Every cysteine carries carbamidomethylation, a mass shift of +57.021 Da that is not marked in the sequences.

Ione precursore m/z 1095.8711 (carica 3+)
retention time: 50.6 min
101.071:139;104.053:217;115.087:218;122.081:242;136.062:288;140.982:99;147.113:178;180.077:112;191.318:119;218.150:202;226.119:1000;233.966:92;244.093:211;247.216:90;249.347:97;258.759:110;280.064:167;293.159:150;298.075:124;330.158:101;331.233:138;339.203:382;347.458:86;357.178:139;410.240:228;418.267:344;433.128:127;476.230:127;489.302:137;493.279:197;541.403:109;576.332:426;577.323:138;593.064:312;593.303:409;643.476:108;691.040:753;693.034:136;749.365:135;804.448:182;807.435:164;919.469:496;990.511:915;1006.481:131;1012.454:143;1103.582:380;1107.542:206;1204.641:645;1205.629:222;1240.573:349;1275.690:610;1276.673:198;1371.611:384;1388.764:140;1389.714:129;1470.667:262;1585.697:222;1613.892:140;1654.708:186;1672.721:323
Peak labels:
  101.071 immonium Q
  104.053 immonium M
  147.113 y1
  180.077 b1
  218.150 y2
  226.119 internal-PQ
  293.159 b2
  331.233 y3
  339.203 internal-PQL
  410.240 internal-PQLA
  418.267 y4
  476.230 b4-H2O
  489.302 y5
  576.332 y6
  593.303 b5
  749.365 b7-H2O
  804.448 y8
  807.435 y16++
  919.469 y9
  990.511 y10
  1012.454 b10
  1103.582 y11
  1107.542 b11-H2O
  1204.641 y12
  1240.573 b12
  1275.690 y13
  1371.611 b13
  1388.764 y14
  1470.667 b14
  1585.697 b15
  1613.892 y16
  1654.708 b16-H2O
  1672.721 b16
Putative peptide: [+42.0106]-HLSNVSSTGSIDMVDSPQLATLADEVSASLAK (confidence 45%)
Neutral mass: 3284.591 Da

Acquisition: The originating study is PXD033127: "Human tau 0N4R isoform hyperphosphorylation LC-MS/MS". Taxon: Homo sapiens. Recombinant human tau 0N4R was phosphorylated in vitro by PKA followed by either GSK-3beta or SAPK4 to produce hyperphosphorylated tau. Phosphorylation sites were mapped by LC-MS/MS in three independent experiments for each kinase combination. Sample details: material: recombinant tau 0N4R protein; genotype: wild type tau; treatment: PKA then GSK-3beta phosphorylation. Cleaved with trypsin. Spectra were acquired on Q Exactive.